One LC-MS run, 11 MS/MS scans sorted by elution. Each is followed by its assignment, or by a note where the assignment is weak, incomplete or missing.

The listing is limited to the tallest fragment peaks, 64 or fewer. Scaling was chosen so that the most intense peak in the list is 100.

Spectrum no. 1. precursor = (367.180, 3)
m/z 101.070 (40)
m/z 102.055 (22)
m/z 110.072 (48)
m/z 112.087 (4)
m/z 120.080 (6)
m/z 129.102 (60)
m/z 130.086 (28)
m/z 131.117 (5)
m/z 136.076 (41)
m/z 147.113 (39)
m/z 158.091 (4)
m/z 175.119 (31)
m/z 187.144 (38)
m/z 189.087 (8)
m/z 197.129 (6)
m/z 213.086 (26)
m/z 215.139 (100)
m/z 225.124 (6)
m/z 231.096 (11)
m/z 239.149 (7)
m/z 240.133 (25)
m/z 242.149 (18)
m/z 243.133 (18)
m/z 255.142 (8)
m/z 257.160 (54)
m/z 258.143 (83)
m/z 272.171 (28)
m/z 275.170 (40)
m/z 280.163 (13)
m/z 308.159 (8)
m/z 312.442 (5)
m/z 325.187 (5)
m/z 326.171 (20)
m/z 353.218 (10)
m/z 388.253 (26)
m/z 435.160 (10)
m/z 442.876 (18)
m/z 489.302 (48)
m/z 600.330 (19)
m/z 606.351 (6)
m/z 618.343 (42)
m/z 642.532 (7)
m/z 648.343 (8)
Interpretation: unassigned

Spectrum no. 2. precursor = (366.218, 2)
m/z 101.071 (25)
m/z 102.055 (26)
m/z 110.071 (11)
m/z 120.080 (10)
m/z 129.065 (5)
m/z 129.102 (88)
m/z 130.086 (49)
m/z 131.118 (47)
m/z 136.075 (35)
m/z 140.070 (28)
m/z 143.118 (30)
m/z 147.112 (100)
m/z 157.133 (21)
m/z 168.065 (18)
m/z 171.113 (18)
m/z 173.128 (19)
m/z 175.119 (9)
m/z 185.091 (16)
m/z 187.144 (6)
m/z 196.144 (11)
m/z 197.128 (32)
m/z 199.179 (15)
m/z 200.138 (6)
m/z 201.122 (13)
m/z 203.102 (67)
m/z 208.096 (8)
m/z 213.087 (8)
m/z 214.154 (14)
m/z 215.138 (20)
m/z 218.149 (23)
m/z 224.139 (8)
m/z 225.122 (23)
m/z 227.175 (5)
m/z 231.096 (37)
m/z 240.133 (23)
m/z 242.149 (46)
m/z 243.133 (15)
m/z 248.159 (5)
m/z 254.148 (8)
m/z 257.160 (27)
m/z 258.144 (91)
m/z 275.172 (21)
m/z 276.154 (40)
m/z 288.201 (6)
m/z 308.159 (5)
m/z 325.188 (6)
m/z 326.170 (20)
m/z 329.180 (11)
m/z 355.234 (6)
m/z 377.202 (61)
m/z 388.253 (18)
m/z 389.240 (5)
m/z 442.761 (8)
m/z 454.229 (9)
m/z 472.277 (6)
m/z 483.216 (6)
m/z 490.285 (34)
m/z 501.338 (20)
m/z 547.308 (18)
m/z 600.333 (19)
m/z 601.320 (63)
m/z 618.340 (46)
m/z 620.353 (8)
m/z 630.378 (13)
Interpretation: AVTAIEK (prob. 0.55) / AVALTEK (prob. 0.20) / other (prob. 0.25)
Another sequence also explains some of the peaks.
Assigned peaks for the first candidate:
ion	m/z
y1	147.112
y2	276.154
y3	389.240
b2	171.113
y1-H2O	129.102
y1-NH3	130.086
y2-H2O	258.144
b3-H2O	254.148
b4-H2O	325.188
a2	143.118
Imm-E	102.055

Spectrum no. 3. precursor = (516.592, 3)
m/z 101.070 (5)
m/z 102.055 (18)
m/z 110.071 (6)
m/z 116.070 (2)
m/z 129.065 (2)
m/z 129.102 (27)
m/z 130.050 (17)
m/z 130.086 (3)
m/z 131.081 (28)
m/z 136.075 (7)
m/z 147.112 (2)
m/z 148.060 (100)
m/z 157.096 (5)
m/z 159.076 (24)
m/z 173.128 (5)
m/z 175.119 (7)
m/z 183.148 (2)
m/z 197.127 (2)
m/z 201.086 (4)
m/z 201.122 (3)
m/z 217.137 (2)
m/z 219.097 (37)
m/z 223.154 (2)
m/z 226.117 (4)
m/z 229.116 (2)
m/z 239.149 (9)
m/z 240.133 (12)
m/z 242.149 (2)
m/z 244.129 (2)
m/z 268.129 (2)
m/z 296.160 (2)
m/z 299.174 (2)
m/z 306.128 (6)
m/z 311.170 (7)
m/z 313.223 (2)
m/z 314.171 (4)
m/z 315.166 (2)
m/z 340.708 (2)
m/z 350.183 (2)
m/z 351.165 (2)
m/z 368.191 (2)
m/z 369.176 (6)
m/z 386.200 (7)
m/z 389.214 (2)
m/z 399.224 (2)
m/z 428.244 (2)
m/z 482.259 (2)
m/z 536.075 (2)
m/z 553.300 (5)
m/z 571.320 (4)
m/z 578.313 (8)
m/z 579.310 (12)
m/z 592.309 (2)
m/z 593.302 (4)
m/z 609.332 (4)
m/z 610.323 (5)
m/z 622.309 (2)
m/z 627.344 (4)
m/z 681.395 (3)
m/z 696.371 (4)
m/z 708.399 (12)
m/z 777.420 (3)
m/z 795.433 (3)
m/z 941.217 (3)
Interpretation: unknown

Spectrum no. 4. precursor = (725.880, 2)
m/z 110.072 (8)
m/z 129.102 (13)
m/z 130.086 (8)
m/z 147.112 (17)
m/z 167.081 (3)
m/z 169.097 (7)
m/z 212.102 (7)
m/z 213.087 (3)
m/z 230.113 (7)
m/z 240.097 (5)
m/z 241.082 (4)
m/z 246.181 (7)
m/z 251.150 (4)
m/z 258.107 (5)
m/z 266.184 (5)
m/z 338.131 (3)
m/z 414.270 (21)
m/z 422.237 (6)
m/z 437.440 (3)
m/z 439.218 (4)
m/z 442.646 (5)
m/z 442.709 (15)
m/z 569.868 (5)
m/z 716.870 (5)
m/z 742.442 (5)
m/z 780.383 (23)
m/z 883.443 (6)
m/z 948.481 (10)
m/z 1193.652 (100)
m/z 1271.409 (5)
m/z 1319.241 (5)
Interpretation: QEPPVQQTEPAVK (prob. 0.90)
Assigned peaks:
ion	m/z
y1	147.112
y2	246.181
y4	414.270
y11	1193.652
b2	258.107
y1-H2O	129.102
y1-NH3	130.086
y8-NH3	883.443
b2-H2O	240.097
b2-NH3	241.082
b3-NH3	338.131
a2	230.113
parent-H2O++	716.870
PA internal	169.097
PPVQ internal	422.237

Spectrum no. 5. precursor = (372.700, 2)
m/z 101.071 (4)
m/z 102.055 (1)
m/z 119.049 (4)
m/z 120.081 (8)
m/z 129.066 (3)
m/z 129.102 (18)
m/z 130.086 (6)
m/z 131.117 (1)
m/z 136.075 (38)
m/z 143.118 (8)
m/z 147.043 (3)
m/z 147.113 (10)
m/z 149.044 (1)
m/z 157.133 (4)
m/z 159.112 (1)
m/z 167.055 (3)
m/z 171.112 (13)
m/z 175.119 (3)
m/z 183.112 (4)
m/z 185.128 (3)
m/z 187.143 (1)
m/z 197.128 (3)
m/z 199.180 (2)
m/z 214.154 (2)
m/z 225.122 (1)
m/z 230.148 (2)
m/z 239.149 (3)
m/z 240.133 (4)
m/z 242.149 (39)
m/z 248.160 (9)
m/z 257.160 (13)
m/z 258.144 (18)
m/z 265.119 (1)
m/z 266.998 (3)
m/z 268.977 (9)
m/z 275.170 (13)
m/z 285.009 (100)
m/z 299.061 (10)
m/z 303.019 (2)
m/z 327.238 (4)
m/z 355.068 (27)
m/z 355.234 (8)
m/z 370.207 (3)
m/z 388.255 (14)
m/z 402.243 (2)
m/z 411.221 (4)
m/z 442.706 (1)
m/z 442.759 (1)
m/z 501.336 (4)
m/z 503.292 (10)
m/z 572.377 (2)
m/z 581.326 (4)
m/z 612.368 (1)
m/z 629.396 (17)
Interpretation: unassigned
A peptide near this m/z would explain some peaks: IGAIIQK (2+, m/z 371.74): y1 147.113, b2 171.112, b3 242.149, y2 275.170, b4 355.234, y3 388.255, y4 501.336, y5 572.377, y6 629.396

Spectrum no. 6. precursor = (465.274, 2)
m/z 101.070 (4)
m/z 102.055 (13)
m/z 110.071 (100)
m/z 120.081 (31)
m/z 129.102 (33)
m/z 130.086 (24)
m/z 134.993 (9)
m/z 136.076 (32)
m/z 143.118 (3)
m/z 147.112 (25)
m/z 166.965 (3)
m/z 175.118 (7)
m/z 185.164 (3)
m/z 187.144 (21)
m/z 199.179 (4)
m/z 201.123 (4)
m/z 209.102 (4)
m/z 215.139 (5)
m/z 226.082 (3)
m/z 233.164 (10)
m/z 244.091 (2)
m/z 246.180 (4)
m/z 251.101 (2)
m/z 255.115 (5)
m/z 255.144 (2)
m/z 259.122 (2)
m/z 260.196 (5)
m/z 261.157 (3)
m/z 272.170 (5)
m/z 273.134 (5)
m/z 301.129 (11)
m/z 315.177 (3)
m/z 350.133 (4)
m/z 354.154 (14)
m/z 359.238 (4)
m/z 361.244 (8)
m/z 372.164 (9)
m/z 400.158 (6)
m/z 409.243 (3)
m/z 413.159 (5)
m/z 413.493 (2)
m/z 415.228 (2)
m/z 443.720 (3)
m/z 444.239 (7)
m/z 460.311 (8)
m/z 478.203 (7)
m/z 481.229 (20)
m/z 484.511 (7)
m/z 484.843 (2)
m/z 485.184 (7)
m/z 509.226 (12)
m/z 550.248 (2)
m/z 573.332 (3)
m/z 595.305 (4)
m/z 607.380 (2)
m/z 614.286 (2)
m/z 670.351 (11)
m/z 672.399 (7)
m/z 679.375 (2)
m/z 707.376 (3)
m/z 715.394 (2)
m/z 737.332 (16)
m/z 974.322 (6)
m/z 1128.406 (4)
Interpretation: SGIVNAAGIK (prob. 0.65) / other (prob. 0.35)
Assigned peaks:
ion	m/z
y1	147.112
y2	260.196
y6	573.332
y7	672.399
b8	670.351
y1-H2O	129.102
y1-NH3	130.086

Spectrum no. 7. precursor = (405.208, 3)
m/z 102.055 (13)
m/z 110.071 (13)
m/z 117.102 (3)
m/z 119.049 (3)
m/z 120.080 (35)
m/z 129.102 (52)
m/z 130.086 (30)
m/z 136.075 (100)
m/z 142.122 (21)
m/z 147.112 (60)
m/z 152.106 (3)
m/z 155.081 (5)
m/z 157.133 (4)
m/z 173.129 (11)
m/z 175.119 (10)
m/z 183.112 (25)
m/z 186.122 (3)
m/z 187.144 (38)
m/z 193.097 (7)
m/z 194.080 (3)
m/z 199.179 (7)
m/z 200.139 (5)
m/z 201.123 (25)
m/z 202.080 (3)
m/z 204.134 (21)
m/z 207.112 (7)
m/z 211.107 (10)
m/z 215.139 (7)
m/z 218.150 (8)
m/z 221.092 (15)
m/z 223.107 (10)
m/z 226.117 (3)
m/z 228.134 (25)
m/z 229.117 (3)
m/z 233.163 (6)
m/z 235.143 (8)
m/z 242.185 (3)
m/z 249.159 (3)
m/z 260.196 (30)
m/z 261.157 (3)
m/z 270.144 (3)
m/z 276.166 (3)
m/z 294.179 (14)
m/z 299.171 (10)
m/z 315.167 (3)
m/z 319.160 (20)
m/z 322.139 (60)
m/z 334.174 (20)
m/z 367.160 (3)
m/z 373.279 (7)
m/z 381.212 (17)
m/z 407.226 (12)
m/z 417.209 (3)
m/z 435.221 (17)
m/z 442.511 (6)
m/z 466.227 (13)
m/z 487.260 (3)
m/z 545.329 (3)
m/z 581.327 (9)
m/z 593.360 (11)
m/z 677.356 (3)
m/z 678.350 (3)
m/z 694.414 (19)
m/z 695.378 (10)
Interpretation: ISSGFEFEVAK (prob. 0.60) / other (prob. 0.40)
Assigned peaks:
ion	m/z
y1	147.112
y2	218.150
y7++	435.221
b2	201.123
y1-H2O	129.102
y1-NH3	130.086
y2-H2O	200.139
b2-H2O	183.112
b3-H2O	270.144
a2	173.129
Imm-E	102.055
Imm-F	120.080

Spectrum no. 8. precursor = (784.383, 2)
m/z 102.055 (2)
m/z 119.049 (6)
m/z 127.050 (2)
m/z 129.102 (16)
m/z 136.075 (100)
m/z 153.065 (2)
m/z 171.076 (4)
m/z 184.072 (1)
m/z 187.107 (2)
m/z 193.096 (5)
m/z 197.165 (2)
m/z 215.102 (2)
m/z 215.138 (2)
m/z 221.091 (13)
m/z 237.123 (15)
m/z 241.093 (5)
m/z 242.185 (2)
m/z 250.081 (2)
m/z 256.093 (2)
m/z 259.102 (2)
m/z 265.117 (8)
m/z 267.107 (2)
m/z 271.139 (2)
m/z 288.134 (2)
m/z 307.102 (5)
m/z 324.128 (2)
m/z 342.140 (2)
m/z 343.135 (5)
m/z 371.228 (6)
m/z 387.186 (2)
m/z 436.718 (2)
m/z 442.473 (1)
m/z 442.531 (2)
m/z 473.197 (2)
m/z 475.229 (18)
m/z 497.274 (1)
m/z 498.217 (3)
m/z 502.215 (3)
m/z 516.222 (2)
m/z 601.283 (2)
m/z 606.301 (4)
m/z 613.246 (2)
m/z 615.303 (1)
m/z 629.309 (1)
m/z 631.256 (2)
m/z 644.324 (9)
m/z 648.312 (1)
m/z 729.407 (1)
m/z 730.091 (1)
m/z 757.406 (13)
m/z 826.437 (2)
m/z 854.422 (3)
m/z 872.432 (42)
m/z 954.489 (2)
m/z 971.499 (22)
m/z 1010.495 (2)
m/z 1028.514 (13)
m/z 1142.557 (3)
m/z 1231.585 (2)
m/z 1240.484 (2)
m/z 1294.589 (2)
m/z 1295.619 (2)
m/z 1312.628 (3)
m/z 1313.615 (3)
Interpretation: not identified

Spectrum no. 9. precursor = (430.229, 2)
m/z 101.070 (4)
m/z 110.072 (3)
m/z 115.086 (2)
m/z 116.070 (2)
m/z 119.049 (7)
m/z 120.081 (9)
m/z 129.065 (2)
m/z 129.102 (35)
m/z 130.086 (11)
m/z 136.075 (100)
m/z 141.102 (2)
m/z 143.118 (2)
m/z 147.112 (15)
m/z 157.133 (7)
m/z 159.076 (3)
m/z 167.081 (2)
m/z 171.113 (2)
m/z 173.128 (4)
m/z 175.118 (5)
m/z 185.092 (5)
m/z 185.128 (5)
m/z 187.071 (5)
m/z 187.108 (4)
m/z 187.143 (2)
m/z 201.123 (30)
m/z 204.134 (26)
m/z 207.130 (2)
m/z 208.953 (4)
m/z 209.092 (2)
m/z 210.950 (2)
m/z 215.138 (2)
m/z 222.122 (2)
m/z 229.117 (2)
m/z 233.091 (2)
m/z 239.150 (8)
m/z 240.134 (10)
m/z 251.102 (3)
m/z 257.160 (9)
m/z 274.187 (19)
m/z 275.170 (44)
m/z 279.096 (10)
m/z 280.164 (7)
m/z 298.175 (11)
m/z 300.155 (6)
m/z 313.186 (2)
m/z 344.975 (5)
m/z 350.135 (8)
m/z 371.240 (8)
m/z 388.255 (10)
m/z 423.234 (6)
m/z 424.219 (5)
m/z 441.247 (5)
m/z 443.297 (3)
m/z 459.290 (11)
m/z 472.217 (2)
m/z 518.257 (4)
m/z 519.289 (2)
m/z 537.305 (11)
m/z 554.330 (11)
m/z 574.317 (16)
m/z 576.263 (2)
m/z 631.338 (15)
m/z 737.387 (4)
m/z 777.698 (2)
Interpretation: no peptide assigned
A peptide near this m/z would explain some peaks: KQPSIYDAIAGK (3+, m/z 430.91): y1 147.112, y2 204.134, b2 257.160, y3 275.170, y4 388.255, b4 441.247, y5 459.290, b5 554.330, y6 574.317, y7 737.387

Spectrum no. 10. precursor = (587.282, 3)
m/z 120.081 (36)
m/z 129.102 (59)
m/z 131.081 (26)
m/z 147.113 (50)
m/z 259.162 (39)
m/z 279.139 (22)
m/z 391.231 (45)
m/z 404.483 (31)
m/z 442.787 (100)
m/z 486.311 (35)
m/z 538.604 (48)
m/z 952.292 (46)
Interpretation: unidentified

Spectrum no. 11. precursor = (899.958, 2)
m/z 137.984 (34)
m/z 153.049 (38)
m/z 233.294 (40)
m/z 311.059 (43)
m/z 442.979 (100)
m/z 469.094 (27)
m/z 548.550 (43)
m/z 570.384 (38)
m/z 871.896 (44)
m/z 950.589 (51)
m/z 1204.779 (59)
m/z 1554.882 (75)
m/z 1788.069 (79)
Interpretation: unidentified

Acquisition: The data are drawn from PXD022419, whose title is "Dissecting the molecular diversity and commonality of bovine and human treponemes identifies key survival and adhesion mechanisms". Sample details: material: cell pellet. Protease: trypsin. Spectra were acquired on Q Exactive.